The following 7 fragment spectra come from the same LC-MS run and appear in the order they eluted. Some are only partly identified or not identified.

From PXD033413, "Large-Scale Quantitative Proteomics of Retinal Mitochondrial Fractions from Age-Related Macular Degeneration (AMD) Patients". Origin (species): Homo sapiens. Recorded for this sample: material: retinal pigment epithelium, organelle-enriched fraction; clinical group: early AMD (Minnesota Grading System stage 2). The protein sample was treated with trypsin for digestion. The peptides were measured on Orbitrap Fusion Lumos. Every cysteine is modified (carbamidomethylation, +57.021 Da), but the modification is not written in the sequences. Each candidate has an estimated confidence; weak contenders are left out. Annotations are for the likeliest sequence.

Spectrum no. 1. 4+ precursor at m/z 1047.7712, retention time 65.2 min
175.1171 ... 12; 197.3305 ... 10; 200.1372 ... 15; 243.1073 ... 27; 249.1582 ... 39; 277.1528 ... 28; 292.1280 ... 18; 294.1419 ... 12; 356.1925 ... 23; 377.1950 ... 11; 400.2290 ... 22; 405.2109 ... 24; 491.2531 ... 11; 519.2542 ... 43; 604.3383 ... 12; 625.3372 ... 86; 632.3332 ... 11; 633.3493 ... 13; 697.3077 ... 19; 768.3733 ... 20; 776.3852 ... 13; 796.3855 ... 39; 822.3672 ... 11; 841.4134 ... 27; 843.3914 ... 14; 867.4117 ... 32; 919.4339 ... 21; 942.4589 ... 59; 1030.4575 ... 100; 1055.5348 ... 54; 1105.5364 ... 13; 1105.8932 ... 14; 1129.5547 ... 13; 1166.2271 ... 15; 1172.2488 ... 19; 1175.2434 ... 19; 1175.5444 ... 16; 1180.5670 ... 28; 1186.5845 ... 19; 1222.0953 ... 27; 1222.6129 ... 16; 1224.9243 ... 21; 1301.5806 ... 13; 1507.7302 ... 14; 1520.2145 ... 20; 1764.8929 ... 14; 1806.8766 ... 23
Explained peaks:
175.1171 y1
249.1582 a2
277.1528 b2
356.1925 int QNI
400.2290 y3
405.2109 b3
519.2542 b4
604.3383 a5
625.3372 y5
632.3332 b5
776.3852 y14^2+
841.4134 y7
942.4589 y8
1055.5348 y9
1222.0953 y23^2+
1520.2145 y29-17^2+
1806.8766 y17
Peptide call: IYQNIQDGSLDLNAAESGVQHKPSAPQ(deam)GGRLTSEPQPQR
Confidence: 70%
Not ruled out: IYQNIQDGSLDLN(deam)AAESGVQHKPSAPQGGRLTSEPQPQR (confidence 15%)

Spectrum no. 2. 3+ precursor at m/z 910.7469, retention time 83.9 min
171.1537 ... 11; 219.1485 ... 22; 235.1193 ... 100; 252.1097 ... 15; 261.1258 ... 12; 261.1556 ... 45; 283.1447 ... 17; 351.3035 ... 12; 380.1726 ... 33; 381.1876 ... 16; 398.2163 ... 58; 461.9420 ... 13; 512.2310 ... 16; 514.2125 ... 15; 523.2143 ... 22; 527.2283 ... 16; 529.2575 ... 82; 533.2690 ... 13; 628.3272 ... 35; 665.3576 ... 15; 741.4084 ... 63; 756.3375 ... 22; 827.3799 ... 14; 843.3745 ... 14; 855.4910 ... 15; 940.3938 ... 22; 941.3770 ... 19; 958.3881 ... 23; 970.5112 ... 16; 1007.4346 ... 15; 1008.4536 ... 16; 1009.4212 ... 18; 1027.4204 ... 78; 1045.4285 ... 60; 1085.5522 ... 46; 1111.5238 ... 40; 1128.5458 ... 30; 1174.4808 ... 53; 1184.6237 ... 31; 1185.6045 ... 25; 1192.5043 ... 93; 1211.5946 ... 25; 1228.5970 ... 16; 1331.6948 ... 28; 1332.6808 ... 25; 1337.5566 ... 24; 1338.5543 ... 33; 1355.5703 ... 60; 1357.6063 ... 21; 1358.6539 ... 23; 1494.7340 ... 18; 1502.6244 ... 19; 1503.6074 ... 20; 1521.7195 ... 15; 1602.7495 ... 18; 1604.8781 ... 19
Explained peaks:
235.1193 b2
252.1097 int HN
261.1258 int PY
261.1556 y2
380.1726 b3-18
381.1876 y3-17
398.2163 y3
512.2310 y4-17
514.2125 b9-18^2+
523.2143 b9^2+
527.2283 b4
529.2575 y4
628.3272 y5
741.4084 y6
756.3375 b6
843.3745 b7
940.3938 b8-18
941.3770 b8-17
958.3881 b8
1027.4204 b9-18
1045.4285 b9
1174.4808 b10-18
1192.5043 b10
1337.5566 b11-18
1338.5543 b11-18 M+1
1355.5703 b11
1502.6244 b12
Peptide call: HPYETQSDSFYFVDDRLVMHNK as its M+2 isotope
Confidence: 90%
Not ruled out: none found

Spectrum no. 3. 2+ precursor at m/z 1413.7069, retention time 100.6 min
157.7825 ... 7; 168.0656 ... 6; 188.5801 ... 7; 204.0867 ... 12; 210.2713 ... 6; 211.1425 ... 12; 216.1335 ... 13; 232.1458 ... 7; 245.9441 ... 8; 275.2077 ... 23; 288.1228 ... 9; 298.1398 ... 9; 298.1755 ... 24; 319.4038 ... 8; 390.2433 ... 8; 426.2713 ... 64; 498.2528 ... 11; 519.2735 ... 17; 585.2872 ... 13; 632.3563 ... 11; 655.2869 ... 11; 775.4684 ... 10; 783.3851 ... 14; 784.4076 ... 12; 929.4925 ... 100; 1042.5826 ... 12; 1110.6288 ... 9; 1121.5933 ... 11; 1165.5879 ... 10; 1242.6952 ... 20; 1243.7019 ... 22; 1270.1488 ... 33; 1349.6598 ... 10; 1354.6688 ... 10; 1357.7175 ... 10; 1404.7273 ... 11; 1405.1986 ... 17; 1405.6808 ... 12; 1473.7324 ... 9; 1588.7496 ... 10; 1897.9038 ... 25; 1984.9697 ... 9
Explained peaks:
275.2077 y2
288.1228 b3
298.1398 int AEP
298.1755 int PLS
426.2713 int PLSK
498.2528 b5
519.2735 y4
585.2872 b6
632.3563 y5
929.4925 y8
1042.5826 y9
1242.6952 y11
1243.7019 y11 M+1
1357.7175 y12
Peptide call: SAEPLSKPWLEDDDSLLPAEIEDKK as its M+1 isotope
Confidence: 90%
Not ruled out: none found

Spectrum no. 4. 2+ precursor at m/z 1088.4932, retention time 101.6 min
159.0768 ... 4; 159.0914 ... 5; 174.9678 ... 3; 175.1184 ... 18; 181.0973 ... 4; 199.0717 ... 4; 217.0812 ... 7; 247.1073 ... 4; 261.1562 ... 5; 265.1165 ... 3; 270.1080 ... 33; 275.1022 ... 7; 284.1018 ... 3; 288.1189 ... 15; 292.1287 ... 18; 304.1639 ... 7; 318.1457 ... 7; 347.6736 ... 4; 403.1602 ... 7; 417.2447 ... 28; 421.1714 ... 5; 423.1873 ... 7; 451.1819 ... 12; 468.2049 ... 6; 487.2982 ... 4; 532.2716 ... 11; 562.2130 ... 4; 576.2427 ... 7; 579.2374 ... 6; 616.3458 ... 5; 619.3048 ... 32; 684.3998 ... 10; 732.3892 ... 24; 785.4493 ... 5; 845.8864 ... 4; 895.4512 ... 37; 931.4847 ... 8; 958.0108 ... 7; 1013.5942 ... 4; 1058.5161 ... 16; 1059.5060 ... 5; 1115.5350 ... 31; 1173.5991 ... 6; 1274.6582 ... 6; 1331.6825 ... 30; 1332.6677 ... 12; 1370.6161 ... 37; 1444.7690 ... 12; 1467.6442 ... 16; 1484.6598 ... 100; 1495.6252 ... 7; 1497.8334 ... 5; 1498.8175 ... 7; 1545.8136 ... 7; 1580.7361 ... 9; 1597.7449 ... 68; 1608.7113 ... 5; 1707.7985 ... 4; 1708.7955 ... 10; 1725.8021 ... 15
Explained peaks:
159.0768 b2
175.1184 y1
199.0717 int SE-18
217.0812 int SE
270.1080 b3-18
288.1189 b3
292.1287 int YQ
304.1639 y2
403.1602 int EYQ-18
417.2447 y3
421.1714 int EYQ
423.1873 a4
451.1819 b4
532.2716 y4
562.2130 b5-17
579.2374 b5
619.3048 y5
732.3892 y6
895.4512 y7
1058.5161 y8
1115.5350 y9
1370.6161 y12
1467.6442 y13-17
1484.6598 y13
1580.7361 y14-17
1597.7449 y14
1707.7985 y15-18
1708.7955 y15-17
1725.8021 y15
Peptide call: ASEYQLND(-h2o)SAGYYLSDLER
Confidence: 60%
Not ruled out: ASEYQLNDS(-h2o)AGYYLSDLER (confidence 25%)
The peaks do not settle the modification site.

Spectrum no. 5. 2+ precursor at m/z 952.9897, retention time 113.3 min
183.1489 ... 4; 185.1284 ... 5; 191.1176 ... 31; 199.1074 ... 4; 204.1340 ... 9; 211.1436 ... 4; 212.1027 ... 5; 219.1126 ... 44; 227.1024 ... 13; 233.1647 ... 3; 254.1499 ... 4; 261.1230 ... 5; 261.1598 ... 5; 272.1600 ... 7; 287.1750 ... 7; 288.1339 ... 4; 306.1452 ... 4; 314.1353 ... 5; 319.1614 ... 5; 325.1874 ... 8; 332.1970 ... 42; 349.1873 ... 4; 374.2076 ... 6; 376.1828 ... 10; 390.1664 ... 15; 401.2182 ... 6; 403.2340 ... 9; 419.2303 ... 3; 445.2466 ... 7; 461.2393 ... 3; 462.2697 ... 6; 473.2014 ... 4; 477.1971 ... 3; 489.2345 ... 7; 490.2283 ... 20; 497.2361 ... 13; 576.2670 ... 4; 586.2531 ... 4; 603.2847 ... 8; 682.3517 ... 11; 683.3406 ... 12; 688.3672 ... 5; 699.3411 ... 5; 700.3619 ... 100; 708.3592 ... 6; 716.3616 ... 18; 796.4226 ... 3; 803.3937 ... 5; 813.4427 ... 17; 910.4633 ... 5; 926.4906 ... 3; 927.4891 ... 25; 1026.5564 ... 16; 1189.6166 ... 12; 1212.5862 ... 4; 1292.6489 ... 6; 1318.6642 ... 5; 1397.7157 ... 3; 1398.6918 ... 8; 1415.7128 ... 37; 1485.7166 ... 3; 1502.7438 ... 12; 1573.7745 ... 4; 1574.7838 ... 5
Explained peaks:
183.1489 int LP-28
185.1284 int LA
191.1176 a2
199.1074 int PE-28
204.1340 y2
211.1436 int LP
219.1126 b2
227.1024 int PE
233.1647 int FL-28
254.1499 int LAS-18
261.1598 int FL
272.1600 int LAS
314.1353 int SPE
319.1614 y3
325.1874 int NLP
332.1970 b3
376.1828 y4
390.1664 int PEY
403.2340 b4
419.2303 int FLAS
473.2014 y5-17
477.1971 int SPEY
489.2345 int PEYV
490.2283 y5
497.2361 int PINGN(deam)
683.3406 y7-17
688.3672 a7
700.3619 y7
708.3592 y13^2+
716.3616 b7
796.4226 y8-17
813.4427 y8
910.4633 y9-17
927.4891 y9
1026.5564 y10
1189.6166 y11
1318.6642 y12
1397.7157 y13-18
1398.6918 y13-17
1415.7128 y13
1485.7166 y14-17
1502.7438 y14
1573.7745 y15
1574.7838 y15 M+1
Peptide call: AFLASPEYVNLPINGN(deam)GK
Confidence: 98%
Not ruled out: none found

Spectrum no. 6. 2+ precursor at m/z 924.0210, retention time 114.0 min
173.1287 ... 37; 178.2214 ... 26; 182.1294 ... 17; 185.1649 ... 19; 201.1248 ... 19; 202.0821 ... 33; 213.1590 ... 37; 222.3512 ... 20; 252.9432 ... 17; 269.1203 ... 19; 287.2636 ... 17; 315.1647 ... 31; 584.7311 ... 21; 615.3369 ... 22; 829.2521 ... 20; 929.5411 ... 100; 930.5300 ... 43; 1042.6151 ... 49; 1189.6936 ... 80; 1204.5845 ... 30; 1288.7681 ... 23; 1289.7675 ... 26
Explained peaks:
173.1287 a2
185.1649 int IV-28
201.1248 b2
213.1590 int IV
929.5411 y9
1042.6151 y10
1189.6936 y11
1288.7681 y12
1289.7675 y12 M+1
Peptide call: SIN(deam)SRVFIGNLNTAIVK
Confidence: 50%
Not ruled out: none found

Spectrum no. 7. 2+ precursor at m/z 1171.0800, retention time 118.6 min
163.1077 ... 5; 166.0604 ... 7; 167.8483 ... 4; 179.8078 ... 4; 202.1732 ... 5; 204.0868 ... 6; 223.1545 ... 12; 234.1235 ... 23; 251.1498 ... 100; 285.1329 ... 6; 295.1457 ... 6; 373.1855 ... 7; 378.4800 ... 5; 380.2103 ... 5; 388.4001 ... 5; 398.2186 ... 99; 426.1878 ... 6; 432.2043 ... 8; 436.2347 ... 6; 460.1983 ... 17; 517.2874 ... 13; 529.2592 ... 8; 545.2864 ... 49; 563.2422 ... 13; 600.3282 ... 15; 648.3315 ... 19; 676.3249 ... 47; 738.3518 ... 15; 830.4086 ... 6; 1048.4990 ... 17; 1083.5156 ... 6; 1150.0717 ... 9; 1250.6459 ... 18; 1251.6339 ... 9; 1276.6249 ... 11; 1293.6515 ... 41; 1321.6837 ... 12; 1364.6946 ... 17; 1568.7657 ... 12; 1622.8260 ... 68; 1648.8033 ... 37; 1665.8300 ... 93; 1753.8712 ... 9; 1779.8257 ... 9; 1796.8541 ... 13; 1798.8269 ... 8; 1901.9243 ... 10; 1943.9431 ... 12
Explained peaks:
223.1545 a2
251.1498 b2
285.1329 int HF
295.1457 int FF
373.1855 int PGFA
380.2103 b3-18
398.2186 b3
432.2043 int HFF
517.2874 a4
545.2864 b4
563.2422 int HFFM
648.3315 a5
676.3249 b5
738.3518 y6
830.4086 b7
1048.4990 b9
1083.5156 y9
1276.6249 y11-17
1293.6515 y11
1364.6946 y12
1568.7657 y14
1648.8033 y15-17
1665.8300 y15
1779.8257 y16-17
1796.8541 y16
1943.9431 y17
Peptide call: LHFFMPGFAPLTSR(cit)GSQQYR
Confidence: 90%
Not ruled out: none found